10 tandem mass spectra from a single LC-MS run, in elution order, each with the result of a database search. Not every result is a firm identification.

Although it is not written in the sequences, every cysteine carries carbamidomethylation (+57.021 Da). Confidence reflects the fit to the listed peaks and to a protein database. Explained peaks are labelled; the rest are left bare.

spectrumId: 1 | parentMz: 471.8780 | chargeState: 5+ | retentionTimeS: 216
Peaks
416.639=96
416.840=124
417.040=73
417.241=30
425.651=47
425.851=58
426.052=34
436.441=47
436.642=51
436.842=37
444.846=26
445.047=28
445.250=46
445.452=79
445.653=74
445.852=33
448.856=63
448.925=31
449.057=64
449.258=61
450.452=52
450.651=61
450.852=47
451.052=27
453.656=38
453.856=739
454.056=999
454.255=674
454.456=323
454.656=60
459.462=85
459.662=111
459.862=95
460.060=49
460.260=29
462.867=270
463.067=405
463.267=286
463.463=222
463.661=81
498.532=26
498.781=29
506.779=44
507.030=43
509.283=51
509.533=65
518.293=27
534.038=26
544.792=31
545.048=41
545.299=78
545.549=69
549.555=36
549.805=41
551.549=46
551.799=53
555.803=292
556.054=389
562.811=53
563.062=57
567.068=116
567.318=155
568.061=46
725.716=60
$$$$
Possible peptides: none found
Precursor neutral mass: 2354.354 Da

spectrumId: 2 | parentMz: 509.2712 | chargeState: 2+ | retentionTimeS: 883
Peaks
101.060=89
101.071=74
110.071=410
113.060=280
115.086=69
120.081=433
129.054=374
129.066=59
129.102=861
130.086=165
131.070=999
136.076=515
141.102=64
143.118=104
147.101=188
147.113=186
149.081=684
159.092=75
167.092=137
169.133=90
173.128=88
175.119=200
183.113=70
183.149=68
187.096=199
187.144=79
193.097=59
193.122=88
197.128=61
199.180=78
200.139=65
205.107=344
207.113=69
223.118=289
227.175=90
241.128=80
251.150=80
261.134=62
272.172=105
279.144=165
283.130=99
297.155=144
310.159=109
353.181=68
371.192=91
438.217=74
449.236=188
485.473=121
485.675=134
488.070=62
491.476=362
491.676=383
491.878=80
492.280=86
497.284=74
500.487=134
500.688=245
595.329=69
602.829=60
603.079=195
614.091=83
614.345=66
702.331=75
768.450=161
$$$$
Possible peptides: unidentified
Precursor neutral mass: 1016.528 Da

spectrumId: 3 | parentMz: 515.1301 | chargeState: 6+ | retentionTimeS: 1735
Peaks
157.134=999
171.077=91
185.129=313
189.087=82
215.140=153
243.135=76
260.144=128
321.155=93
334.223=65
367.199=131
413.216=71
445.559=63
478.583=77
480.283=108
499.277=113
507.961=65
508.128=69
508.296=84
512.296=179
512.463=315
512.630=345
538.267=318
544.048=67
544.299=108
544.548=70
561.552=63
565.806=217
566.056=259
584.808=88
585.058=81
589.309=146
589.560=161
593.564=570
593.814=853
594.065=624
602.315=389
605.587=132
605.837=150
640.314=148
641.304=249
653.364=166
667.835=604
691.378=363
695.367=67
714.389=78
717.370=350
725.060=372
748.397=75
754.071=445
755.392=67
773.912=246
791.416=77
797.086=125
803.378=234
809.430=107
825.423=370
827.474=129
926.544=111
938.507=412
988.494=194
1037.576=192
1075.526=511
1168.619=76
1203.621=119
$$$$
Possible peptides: unidentified
Precursor neutral mass: 3084.737 Da
Seems to contain ions of: ALESTNARLALVMKSGKYCLGYK, charge 5, m/z 515.48; its peaks: b2 185.129, y3 367.199, y4 480.283, y5 640.314, y6 803.378, y8 988.494, y9 1075.526, y10 1203.621

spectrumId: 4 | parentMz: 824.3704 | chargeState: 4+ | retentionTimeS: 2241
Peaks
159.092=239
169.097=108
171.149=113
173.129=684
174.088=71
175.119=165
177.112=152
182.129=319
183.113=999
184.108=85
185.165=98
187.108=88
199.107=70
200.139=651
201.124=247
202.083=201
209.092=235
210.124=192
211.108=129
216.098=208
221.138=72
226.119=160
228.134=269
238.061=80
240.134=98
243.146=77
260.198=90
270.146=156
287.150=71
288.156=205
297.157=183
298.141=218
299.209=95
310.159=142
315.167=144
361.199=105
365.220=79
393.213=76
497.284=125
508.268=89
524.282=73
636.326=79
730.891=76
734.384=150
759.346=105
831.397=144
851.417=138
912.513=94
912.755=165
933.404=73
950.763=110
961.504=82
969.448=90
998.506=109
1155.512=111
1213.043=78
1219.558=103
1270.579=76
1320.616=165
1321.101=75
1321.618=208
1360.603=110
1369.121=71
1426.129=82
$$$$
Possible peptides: no peptide assigned
Precursor neutral mass: 3293.452 Da

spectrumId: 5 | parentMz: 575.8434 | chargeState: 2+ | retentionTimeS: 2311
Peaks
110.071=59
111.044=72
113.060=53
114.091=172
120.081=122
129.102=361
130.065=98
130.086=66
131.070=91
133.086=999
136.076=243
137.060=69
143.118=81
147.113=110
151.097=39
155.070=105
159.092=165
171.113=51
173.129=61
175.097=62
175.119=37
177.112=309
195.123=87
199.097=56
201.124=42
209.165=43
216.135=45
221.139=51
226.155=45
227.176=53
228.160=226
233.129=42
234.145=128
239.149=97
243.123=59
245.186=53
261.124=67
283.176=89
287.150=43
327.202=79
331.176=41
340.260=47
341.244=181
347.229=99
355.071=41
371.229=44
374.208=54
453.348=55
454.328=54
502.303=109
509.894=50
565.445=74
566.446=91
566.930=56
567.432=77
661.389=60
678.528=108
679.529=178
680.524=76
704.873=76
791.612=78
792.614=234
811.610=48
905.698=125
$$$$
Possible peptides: unknown
Precursor neutral mass: 1149.672 Da

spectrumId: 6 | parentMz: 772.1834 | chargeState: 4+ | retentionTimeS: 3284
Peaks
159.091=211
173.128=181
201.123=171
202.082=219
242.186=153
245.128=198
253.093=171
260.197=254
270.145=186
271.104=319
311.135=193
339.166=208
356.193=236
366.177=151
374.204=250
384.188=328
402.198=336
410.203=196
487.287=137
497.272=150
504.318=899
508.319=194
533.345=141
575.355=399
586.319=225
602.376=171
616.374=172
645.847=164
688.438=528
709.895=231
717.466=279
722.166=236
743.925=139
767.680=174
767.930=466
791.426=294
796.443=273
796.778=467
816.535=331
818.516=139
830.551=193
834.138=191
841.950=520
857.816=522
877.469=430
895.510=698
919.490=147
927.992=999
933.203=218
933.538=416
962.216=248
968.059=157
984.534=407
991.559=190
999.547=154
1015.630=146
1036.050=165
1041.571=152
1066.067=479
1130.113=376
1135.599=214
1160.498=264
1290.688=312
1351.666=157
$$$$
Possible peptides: unidentified
Precursor neutral mass: 3084.704 Da

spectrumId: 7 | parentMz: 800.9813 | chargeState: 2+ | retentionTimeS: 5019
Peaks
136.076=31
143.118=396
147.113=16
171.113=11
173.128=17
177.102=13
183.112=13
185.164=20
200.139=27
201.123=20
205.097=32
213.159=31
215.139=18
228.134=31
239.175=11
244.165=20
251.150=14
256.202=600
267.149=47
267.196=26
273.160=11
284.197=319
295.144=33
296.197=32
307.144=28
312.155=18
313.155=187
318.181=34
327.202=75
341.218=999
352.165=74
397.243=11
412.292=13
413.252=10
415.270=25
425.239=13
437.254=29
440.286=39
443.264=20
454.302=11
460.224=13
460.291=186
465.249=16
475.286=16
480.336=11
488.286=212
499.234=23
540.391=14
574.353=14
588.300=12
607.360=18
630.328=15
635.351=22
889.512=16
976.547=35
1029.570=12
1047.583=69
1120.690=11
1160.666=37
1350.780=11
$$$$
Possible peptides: unassigned
Precursor neutral mass: 1599.948 Da
Seems to contain ions of: VINLLASAMLVAGTVK, charge 2, m/z 800.48; its peaks: y1 147.113, b2 213.159, b3 327.202, b4 440.286, y5 475.286, y6 574.353, y9 889.512, y10 976.547, y11 1047.583, y12 1160.666

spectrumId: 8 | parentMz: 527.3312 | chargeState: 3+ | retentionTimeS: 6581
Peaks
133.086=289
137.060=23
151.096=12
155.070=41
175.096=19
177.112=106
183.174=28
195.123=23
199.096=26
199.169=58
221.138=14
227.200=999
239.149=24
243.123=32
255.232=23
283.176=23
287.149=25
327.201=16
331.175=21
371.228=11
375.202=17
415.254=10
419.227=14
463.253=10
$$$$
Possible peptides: no reliable match
Precursor neutral mass: 1578.972 Da

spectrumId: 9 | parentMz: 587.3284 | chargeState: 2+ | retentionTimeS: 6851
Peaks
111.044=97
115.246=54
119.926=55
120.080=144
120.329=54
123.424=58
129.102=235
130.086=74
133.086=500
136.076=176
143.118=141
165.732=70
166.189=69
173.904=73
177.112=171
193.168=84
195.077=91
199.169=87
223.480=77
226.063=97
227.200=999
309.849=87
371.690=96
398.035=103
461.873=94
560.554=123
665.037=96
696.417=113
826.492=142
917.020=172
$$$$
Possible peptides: unassigned
Precursor neutral mass: 1172.642 Da

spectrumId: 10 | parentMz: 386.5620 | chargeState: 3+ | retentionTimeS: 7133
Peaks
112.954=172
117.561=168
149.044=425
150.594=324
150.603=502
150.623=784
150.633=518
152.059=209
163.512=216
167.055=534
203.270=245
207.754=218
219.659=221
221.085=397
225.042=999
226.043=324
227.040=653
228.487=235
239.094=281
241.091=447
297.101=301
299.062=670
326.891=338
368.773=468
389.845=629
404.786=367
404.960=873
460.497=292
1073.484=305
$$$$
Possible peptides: unassigned
Precursor neutral mass: 1156.664 Da

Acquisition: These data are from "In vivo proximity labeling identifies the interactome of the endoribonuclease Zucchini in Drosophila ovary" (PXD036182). Origin (species): Drosophila melanogaster. Recorded for this sample: material: ovary; genotype: transgenic Zucchini-TurboID; treatment: bait: Zucchini-TurboID; extract: streptavidin-enriched biotinylated peptides. Digestion of the proteins employed trypsin. The instrument was Orbitrap Eclipse, and the fragmentation method was HCD.